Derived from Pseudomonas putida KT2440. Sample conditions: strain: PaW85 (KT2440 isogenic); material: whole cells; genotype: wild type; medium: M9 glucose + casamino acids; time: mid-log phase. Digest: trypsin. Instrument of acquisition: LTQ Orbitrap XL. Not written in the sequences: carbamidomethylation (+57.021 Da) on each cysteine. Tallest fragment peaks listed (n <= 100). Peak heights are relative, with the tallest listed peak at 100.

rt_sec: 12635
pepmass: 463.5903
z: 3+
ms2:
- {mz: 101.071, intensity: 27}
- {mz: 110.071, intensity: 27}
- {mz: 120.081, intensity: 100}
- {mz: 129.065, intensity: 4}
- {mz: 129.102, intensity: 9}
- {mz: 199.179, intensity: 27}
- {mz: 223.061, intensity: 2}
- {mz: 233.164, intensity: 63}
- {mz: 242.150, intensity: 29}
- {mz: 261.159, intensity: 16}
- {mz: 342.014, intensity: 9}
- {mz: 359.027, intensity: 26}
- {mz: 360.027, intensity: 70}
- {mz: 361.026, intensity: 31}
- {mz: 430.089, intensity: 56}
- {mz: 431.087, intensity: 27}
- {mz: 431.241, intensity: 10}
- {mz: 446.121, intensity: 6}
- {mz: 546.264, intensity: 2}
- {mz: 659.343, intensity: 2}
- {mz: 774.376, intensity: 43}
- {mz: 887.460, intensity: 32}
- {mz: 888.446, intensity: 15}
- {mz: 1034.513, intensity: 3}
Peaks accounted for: 431.241 [y3 +HFK]; 546.264 [y4 +D]; 659.343 [y5 +L]; 774.376 [y6 +D]; 887.460 [y7 +L]; 129.065 [b2 +GA]; 242.150 [b3 +L]; 129.102 [y1-H2O]; 101.071 [a2]; 233.164 [int. LF-CO]; 261.159 [int. LF]; 110.071 [Imm-H]; 120.081 [Imm-F]
Ranked matches:
  GALLFLDLDHFK (high, 99%)
Mods: none | Formula: C67H101N15O17 | Mass error: -0.7 ppm | Matched intensity: 57% | Cleavages seen: 7 of 11 | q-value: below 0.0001 | Order taken from the database: G1-A2, L4-F5, H10-K12